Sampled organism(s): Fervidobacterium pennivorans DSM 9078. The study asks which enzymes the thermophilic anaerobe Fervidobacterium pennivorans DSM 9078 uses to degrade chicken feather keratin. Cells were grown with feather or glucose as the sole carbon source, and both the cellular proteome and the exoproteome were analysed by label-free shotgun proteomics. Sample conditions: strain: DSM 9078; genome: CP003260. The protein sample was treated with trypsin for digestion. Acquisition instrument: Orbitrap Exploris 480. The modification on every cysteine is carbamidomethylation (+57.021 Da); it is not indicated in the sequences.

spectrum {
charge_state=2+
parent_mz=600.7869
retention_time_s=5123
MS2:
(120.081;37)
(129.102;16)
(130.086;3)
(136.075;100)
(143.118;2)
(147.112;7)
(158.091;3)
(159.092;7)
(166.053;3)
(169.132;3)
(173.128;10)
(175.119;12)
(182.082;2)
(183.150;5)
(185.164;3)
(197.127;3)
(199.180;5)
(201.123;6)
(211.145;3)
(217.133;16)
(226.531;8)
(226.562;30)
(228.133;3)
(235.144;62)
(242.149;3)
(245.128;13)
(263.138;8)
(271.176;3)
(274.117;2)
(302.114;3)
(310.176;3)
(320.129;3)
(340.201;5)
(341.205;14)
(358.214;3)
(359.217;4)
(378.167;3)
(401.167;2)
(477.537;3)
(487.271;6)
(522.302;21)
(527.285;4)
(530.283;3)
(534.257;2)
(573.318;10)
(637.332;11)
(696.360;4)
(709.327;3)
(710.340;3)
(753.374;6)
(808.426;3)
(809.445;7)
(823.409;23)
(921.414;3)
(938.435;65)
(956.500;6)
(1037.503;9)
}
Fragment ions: {"y1": 175.119, "y4": 522.302, "y5": 637.332, "y6": 823.409, "y7": 938.435, "y8": 1037.503, "b2": 263.138, "b3": 378.167, "y1-NH3": 158.091, "y2-NH3": 271.176, "y7-NH3": 921.414, "b2-H2O": 245.128, "a2": 235.144, "int. DW-CO": 274.117, "int. DW": 302.114, "imm(F)": 120.081, "imm(Y)": 136.075, "imm(W)": 159.092}
Call: YVDWDSFIR - 0.99
PTMs: none; Elemental formula: C57H77N13O16; Backbone bonds with an ion: 6 of 8; Organism: Fervidobacterium pennivorans; Measured neutral mass: 1199.559 Da; Residues whose order the peaks leave open: S6-I8